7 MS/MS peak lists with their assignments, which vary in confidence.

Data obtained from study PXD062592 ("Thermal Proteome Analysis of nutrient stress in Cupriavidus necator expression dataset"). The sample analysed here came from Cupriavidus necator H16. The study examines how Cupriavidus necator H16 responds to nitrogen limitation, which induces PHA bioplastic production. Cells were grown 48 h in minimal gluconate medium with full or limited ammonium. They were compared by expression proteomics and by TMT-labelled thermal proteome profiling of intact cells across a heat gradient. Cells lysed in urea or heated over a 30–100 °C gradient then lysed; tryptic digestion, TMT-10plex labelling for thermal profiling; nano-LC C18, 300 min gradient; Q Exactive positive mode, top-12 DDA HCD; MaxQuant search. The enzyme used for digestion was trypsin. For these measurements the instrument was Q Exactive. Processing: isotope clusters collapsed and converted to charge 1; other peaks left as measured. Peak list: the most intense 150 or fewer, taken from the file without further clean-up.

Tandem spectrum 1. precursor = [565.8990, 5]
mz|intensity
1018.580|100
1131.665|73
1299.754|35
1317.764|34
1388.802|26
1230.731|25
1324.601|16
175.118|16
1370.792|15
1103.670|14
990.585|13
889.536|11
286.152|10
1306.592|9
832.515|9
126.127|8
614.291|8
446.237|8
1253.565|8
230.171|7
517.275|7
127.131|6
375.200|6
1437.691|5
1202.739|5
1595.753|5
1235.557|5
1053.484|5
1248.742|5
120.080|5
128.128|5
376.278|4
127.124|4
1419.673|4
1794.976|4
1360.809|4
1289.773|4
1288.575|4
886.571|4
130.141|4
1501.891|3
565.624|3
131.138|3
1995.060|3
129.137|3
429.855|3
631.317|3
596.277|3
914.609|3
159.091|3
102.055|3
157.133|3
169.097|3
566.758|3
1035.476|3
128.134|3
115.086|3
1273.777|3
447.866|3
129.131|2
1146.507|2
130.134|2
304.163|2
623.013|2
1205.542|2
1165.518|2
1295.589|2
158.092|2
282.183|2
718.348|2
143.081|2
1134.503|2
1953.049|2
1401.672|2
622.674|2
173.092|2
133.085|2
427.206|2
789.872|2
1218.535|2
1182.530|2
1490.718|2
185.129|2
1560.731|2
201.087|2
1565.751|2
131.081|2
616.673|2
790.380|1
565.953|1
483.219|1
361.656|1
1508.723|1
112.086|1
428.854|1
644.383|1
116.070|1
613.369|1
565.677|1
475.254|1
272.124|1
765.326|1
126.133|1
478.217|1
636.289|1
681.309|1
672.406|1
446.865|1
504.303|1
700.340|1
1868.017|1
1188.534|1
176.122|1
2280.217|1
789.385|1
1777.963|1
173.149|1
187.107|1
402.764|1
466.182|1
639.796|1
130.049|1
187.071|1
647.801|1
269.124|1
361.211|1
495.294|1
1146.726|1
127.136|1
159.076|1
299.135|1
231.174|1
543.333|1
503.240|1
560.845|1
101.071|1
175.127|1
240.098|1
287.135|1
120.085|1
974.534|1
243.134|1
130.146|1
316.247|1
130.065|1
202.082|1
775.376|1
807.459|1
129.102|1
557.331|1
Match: [TMT6plex]-MNK[TMT6plex]GELVSAIAAEAELSNAAAER and a sodium ion in place of a proton (+21.982 Da), position not fixed by the fragments
Match probability: 0.90
Measured neutral mass: 2824.459 Da
Peak annotations: 175.118 y1, 304.163 y2, 375.200 y3, 446.237 y4, 517.275 y5, 631.317 y6, 718.348 y7, 1053.484 y10, 1182.530 y11, 1253.565 y12, 1324.601 y13, 1437.691 y14, 1508.723 y15, 1595.753 y16, 361.211 b1, 475.254 b2, 832.515 b3, 889.536 b4, 1018.580 b5, 1131.665 b6, 1230.731 b7, 1317.764 b8, 1388.802 b9, 1501.891 b10, 1995.060 b15, 158.092 y1-NH3, 286.152 y2-H2O, 287.135 y2-NH3, 614.291 y6-NH3, 700.340 y7-H2O, 483.219 y9-NH3^2+, 1035.476 y10-H2O, 1165.518 y11-NH3, 1235.557 y12-H2O, 1306.592 y13-H2O, 1419.673 y14-H2O, 1490.718 y15-H2O, 789.385 y16-H2O^2+, 789.872 y16-NH3^2+, 557.331 b6-H2O^2+, 1299.754 b8-H2O, 1370.792 b9-H2O, 990.585 a5, 1103.670 a6, 1202.739 a7, 1289.773 a8, 1360.809 a9, 115.086 int(AA-CO), 131.081 int(SA-CO), 143.081 int(AA), 157.133 int(AI-CO), 159.076 int(SA), 169.097 int(VS-H2O), 173.092 int(AE-CO), 185.129 int(AI), 187.071 int(GE), 187.107 int(VS), 201.087 int(AE), 202.082 int(SN), 243.134 int(EL), 272.124 int(AAE), 102.055 Imm-E, 112.086 Imm-R-NH3, 230.171 tag ion, 126.127 tag reporter, 126.133 tag reporter, 127.124 tag reporter, 127.131 tag reporter, 127.136 tag reporter, 128.128 tag reporter, 128.134 tag reporter, 129.131 tag reporter, 129.137 tag reporter, 130.134 tag reporter, 130.141 tag reporter, 130.146 tag reporter, 131.138 tag reporter, 176.122 y1 M+1, 231.174 tag ion M+1, 790.380 y16-NH3^2+ M+1

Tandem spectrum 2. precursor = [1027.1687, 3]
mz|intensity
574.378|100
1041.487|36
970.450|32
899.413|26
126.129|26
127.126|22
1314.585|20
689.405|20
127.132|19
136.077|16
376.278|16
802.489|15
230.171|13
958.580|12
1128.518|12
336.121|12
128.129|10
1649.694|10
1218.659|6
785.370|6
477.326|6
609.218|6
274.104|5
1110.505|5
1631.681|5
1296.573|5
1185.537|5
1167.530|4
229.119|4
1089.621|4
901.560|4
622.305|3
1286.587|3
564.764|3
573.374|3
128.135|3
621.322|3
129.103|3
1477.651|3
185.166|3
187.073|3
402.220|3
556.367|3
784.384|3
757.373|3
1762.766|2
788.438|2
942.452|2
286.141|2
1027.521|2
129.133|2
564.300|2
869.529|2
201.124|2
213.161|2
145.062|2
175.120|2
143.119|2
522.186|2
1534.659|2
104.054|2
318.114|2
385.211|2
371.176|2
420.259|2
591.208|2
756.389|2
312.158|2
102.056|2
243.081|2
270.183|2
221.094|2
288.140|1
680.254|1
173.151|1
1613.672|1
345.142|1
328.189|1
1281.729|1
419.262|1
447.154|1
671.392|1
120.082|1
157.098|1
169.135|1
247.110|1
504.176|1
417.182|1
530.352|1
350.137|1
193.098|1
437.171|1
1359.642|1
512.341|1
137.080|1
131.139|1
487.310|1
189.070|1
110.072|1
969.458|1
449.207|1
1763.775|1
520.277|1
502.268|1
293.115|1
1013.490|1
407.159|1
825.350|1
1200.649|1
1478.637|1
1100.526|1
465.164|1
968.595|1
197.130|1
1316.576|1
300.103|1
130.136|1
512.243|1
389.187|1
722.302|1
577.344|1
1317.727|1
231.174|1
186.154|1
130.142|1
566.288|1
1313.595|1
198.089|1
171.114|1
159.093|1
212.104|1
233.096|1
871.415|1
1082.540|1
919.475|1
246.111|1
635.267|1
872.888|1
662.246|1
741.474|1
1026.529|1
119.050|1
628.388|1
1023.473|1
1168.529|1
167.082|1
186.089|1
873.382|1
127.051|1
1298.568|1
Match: [TMT6plex]-GN[Deamidated]YGYNAASGEYGDLVEMGVLDPTK[TMT6plex]
Match probability: 0.70
Not ruled out: [TMT6plex]-GNYGYN[Deamidated]AASGEYGDLVEMGVLDPTK[TMT6plex], probability 0.25
The doubt is over which residue is modified.
Measured neutral mass: 3078.484 Da
Peak annotations (best match): 376.278 y1, 477.326 y2, 574.378 y3, 689.405 y4, 802.489 y5, 901.560 y6, 958.580 y7, 1089.621 y8, 1218.659 y9, 1317.727 y10, 402.220 b2, 622.305 b4, 785.370 b5, 899.413 b6, 970.450 b7, 1041.487 b8, 1128.518 b9, 1185.537 b10, 1314.585 b11, 1477.651 b12, 1534.659 b13, 1649.694 b14, 1762.766 b15, 556.367 y3-H2O, 671.392 y4-H2O, 1200.649 y9-H2O, 1082.540 y19-NH3^2+, 1023.473 b8-H2O, 1110.505 b9-H2O, 1167.530 b10-H2O, 1296.573 b11-H2O, 1631.681 b14-H2O, 757.373 a5, 871.415 a6, 942.452 a7, 1013.490 a8, 1100.526 a9, 1286.587 a11, 127.051 int(SG-H2O), 129.103 int(GV-CO), 145.062 int(SG), 157.098 int(GV), 185.166 int(LV-CO), 186.089 int(NA), 187.073 int(GE), 189.070 int(MG), 193.098 int(YG-CO), 201.124 int(DL-CO), 213.161 int(LV), 221.094 int(YG), 229.119 int(DL), 270.183 int(GVL), 274.104 int(SGE), 286.141 int(GDL), 288.140 int(MGV), 293.115 int(EY), 300.103 int(EMG-H2O), 318.114 int(EMG), 328.189 int(DLV), 336.121 int(N[Deamidated]YG), 345.142 int(ASGE), 350.137 int(GEY), 385.211 int(GDLV), 407.159 int(GEYG), 417.182 int(VEMG), 437.171 int(SGEY), 449.207 int(YGDL), 465.164 int(EYGD), 102.056 Imm-E, 104.054 Imm-M, 136.077 Imm-Y, 230.171 tag ion, 126.129 tag reporter, 127.126 tag reporter, 127.132 tag reporter, 128.129 tag reporter, 128.135 tag reporter, 129.133 tag reporter, 130.136 tag reporter, 130.142 tag reporter, 131.139 tag reporter, 137.080 Imm-Y M+1, 231.174 tag ion M+1, 1168.529 b10-H2O M+1, 1763.775 b15 M+1

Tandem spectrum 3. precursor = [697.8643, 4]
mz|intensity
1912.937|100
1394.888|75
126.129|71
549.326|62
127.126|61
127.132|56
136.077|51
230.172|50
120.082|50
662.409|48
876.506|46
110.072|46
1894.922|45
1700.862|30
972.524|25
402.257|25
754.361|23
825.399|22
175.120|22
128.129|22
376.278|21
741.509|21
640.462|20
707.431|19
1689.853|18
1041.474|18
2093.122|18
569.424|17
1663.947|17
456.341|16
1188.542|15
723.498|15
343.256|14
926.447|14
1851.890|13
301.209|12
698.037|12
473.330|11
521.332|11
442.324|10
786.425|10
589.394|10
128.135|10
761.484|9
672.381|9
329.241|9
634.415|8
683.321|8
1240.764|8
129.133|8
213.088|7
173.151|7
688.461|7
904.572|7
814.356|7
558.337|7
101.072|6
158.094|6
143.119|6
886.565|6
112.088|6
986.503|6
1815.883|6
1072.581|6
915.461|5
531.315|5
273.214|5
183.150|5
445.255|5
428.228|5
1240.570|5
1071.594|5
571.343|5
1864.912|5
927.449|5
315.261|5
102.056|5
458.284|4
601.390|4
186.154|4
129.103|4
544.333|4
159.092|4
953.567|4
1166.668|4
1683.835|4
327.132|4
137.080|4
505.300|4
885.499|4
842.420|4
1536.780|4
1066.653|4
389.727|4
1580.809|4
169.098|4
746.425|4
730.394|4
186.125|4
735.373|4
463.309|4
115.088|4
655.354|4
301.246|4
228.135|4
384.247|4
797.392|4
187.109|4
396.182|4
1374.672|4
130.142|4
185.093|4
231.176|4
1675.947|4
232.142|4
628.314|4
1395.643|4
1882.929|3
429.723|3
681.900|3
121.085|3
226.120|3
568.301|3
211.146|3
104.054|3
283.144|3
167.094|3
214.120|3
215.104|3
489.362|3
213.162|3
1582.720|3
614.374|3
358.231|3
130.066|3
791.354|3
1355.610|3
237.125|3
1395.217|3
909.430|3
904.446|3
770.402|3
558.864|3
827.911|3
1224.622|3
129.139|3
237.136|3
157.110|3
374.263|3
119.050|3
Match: [TMT6plex]-ATFIVDPDNVIQHVSVNNLNVGR and a potassium ion in place of a proton (+37.956 Da), position not fixed by the fragments
Match probability: 0.90
Measured neutral mass: 2787.428 Da
Peak annotations: 175.120 y1, 232.142 y2, 445.255 y4, 558.337 y5, 672.381 y6, 786.425 y7, 885.499 y8, 972.524 y9, 1071.594 y10, 1815.883 y16, 1912.937 y17, 301.209 b1, 402.257 b2, 549.326 b3, 662.409 b4, 761.484 b5, 876.506 b6, 1240.570 b9, 1580.809 b12, 157.110 y1-H2O, 158.094 y1-NH3, 428.228 y4-NH3, 655.354 y6-NH3, 1894.922 y17-H2O, 384.247 b2-H2O, 531.315 b3-H2O, 273.214 a1, 374.263 a2, 521.332 a3, 634.415 a4, 169.098 int(VS-H2O), 185.093 int(DP-CO), 186.125 int(NV-CO), 187.109 int(VS), 213.088 int(DP), 213.162 int(IV), 214.120 int(NV), 215.104 int(VD), 228.135 int(NL), 237.136 int(HV), 101.072 Imm-Q, 110.072 Imm-H, 112.088 Imm-R-NH3, 120.082 Imm-F, 230.172 tag ion, 126.129 tag reporter, 127.126 tag reporter, 127.132 tag reporter, 128.129 tag reporter, 128.135 tag reporter, 129.133 tag reporter, 129.139 tag reporter, 130.142 tag reporter, 121.085 Imm-F M+1, 231.176 tag ion M+1

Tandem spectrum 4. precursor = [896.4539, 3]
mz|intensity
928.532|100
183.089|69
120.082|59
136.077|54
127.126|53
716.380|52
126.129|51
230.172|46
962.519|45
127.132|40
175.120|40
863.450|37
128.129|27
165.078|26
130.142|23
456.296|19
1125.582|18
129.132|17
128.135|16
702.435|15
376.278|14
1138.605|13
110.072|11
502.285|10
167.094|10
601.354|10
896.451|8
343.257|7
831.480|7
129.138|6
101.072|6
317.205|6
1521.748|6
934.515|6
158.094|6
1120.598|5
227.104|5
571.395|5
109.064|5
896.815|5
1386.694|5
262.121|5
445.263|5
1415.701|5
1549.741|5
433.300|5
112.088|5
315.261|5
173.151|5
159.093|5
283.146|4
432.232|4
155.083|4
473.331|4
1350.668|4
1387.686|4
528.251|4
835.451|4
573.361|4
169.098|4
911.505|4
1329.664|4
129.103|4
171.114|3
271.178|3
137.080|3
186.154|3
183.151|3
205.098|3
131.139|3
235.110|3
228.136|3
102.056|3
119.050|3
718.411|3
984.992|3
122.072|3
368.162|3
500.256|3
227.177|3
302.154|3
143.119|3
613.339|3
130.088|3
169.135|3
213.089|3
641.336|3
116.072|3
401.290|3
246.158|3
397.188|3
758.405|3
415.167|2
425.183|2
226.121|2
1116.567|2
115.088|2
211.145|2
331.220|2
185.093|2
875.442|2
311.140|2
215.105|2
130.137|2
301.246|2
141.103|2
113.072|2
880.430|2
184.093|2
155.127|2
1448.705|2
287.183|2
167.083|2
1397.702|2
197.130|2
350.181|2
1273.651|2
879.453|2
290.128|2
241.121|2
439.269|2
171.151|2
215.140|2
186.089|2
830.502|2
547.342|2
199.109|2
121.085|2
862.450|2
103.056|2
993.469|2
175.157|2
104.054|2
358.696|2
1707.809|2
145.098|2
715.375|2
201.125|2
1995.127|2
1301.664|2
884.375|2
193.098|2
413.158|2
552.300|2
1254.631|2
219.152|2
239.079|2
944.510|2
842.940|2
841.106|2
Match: [TMT6plex]-SQGVDFVYFGGYH[Carbamidomethyl]P[Oxidation]EMGLLLR
Match probability: 0.75
Measured neutral mass: 2686.340 Da
Peak annotations: 175.120 y1, 401.290 y3, 571.395 y5, 702.435 y6, 831.480 y7, 1138.605 y9, 1301.664 y10, 317.205 b1, 445.263 b2, 502.285 b3, 601.354 b4, 716.380 b5, 863.450 b6, 962.519 b7, 1125.582 b8, 1329.664 b10, 1386.694 b11, 993.469 b15^2+, 158.094 y1-NH3, 271.178 y2-NH3, 1120.598 y9-H2O, 1397.702 y12-H2O, 1254.631 b9-H2O, 573.361 a4, 835.451 a6, 143.119 int(GL-CO), 171.114 int(GL), 186.089 int(QG), 205.098 int(FG), 215.105 int(VD), 227.177 int(LL), 262.121 int(FGG), 283.146 int(YF-CO), 302.154 int(MGL), 311.140 int(YF), 368.162 int(YFG), 425.183 int(YFGG), 101.072 Imm-Q, 102.056 Imm-E, 104.054 Imm-M, 110.072 Imm-H, 112.088 Imm-R-NH3, 120.082 Imm-F, 136.077 Imm-Y, 230.172 tag ion, 126.129 tag reporter, 127.126 tag reporter, 127.132 tag reporter, 128.129 tag reporter, 128.135 tag reporter, 129.132 tag reporter, 129.138 tag reporter, 130.137 tag reporter, 130.142 tag reporter, 131.139 tag reporter, 121.085 Imm-F M+1, 137.080 Imm-Y M+1, 1387.686 b11 M+1

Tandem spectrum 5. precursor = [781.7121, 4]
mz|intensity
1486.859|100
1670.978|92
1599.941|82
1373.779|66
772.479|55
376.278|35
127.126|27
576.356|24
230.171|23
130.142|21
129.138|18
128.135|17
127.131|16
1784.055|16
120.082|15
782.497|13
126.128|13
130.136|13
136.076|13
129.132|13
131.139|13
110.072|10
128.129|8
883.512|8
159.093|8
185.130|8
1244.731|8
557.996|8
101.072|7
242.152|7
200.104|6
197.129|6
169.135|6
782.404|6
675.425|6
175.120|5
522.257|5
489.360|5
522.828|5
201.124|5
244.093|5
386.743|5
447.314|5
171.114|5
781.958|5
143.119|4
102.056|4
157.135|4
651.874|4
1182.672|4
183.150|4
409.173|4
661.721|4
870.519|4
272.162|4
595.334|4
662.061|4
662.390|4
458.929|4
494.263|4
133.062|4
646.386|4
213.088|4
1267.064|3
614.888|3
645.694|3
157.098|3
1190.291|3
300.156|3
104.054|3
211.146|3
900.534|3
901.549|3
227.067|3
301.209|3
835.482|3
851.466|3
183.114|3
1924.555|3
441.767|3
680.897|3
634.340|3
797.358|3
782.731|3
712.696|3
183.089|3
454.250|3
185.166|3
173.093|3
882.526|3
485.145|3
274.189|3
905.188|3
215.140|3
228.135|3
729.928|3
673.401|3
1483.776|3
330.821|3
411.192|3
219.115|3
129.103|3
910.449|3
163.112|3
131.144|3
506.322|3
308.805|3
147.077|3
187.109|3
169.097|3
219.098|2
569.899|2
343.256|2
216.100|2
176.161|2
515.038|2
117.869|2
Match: [TMT6plex]-ALSAK[TMT6plex]DAQ[Deamidated]ELLAIQAAAVQPVAEK[TMT6plex]
Match probability: 0.98
Modifications: a TMT 6/10/11-plex tag on the N-terminus, a TMT 6/10/11-plex tag on K5, deamidation on Q8 and a TMT 6/10/11-plex tag on K24
Calculated mass: 3122.8160 Da
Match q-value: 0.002
Measured neutral mass: 3122.819 Da
Order not fixed by the main ion series: L2-D6, A7-Q8, Q14-V18, A22-E23
Peak annotations: 376.278 y1, 576.356 y3, 675.425 y4, 772.479 y5, 386.743 y5^2+, 900.534 y6, 301.209 b1, 522.828 b6^2+, 1244.731 b8, 1373.779 b9, 1486.859 b10, 1599.941 b11, 1670.978 b12, 1784.055 b13, 882.526 y6-H2O, 883.512 y6-NH3, 441.767 y6-H2O^2+, 143.119 int(AV-CO), 157.135 int(LA-CO), 169.135 int(PV-CO), 171.114 int(AV), 183.114 int(LS-H2O), 185.130 int(LA), 197.129 int(PV), 200.104 int(QA), 201.124 int(LS), 228.135 int(VQ), 242.152 int(IQ), 272.162 int(LSA), 300.156 int(VAE), 101.072 Imm-Q, 102.056 Imm-E, 230.171 tag ion, 126.128 tag reporter, 127.126 tag reporter, 127.131 tag reporter, 128.129 tag reporter, 128.135 tag reporter, 129.132 tag reporter, 129.138 tag reporter, 130.136 tag reporter, 130.142 tag reporter, 131.139 tag reporter, 131.144 tag reporter

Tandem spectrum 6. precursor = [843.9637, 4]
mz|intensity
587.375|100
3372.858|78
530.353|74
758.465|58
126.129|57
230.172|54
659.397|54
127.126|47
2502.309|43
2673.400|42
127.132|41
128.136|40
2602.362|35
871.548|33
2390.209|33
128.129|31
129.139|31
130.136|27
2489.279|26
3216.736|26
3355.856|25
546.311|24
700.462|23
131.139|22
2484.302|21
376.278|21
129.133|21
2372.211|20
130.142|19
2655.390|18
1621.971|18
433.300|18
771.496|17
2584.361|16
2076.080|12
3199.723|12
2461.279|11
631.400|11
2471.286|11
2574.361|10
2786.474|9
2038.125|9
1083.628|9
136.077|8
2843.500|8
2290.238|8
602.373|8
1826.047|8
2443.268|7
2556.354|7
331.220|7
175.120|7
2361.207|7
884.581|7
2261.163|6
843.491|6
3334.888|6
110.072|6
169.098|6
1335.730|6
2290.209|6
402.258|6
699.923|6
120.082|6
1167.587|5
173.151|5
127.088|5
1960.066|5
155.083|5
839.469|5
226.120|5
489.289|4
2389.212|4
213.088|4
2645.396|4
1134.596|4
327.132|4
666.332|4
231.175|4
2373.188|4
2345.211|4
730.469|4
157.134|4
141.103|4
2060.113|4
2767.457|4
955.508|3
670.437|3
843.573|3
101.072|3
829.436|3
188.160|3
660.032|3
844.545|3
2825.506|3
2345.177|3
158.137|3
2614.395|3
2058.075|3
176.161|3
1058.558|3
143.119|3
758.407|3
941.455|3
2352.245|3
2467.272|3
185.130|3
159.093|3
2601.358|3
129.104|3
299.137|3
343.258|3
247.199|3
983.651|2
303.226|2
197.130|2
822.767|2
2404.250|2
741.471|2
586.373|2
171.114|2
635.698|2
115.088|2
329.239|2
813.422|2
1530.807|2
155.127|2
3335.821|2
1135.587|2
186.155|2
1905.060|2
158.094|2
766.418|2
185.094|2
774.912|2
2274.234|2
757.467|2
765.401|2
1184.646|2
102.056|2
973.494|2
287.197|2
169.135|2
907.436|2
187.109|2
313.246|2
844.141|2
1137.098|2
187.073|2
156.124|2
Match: [TMT6plex]-TASGIVIPDNAAEK[TMT6plex]PDQGEVLAIGPGK[TMT6plex] with a calcium ion in place of two protons (+37.947 Da) (unlocalised)
Match probability: 0.90
Measured neutral mass: 3371.826 Da
Peak annotations: 376.278 y1, 433.300 y2, 530.353 y3, 587.375 y4, 700.462 y5, 771.496 y6, 884.581 y7, 983.651 y8, 1905.060 y14, 635.698 y14^3+, 2290.209 y18, 2502.309 y20, 331.220 b1, 402.258 b2, 489.289 b3, 546.311 b4, 659.397 b5, 758.465 b6, 871.548 b7, 1083.628 b9, 1826.047 b14, 2076.080 b16, 2261.163 b18, 2390.209 b19, 2489.279 b20, 2602.362 b21, 2673.400 b22, 2786.474 b23, 2843.500 b24, 765.401 y13-H2O^2+, 1137.098 y18-NH3^2+, 2484.302 y20-H2O, 2058.075 b16-H2O, 2372.211 b19-H2O, 2584.361 b21-H2O, 2655.390 b22-H2O, 2825.506 b24-H2O, 303.226 a1, 631.400 a5, 730.469 a6, 2461.279 a20, 2574.361 a21, 2645.396 a22, 839.469 precursor-H2O^4+, 3372.858 precursor, 127.088 int(GP-CO), 143.119 int(GI-CO), 155.083 int(GP), 157.134 int(LA-CO), 171.114 int(GI), 185.094 int(PD-CO), 185.130 int(LA), 187.073 int(GE), 213.088 int(PD), 327.132 int(PDN), 101.072 Imm-Q, 102.056 Imm-E, 230.172 tag ion, 126.129 tag reporter, 127.126 tag reporter, 127.132 tag reporter, 128.129 tag reporter, 128.136 tag reporter, 129.133 tag reporter, 129.139 tag reporter, 130.136 tag reporter, 130.142 tag reporter, 131.139 tag reporter, 231.175 tag ion M+1

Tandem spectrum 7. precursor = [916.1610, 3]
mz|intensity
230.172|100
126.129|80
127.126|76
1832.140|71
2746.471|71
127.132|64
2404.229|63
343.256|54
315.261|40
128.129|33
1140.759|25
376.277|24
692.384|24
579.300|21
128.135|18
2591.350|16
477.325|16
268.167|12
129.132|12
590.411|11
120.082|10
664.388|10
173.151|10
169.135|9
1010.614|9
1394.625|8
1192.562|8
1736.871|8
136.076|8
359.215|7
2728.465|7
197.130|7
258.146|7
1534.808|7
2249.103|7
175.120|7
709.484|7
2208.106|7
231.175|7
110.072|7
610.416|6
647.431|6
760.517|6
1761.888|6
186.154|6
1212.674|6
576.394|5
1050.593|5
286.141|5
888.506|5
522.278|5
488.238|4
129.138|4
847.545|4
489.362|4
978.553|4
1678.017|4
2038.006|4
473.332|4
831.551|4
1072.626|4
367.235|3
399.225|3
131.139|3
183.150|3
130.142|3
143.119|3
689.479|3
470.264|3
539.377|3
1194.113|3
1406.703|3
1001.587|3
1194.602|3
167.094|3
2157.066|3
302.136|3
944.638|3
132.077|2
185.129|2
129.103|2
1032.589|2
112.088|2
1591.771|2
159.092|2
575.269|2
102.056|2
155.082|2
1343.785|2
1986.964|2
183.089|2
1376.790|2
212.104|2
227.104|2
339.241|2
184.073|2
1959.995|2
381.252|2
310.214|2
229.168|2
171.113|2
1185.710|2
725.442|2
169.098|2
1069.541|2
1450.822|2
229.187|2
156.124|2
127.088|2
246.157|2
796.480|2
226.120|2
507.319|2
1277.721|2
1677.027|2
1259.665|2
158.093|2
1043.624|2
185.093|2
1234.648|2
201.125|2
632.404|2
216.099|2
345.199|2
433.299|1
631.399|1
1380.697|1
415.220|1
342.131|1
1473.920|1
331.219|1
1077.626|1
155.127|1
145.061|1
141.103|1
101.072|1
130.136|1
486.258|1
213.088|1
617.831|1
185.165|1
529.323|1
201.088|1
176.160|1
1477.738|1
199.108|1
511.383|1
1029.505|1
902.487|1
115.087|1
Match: no confident match
Measured neutral mass: 2745.461 Da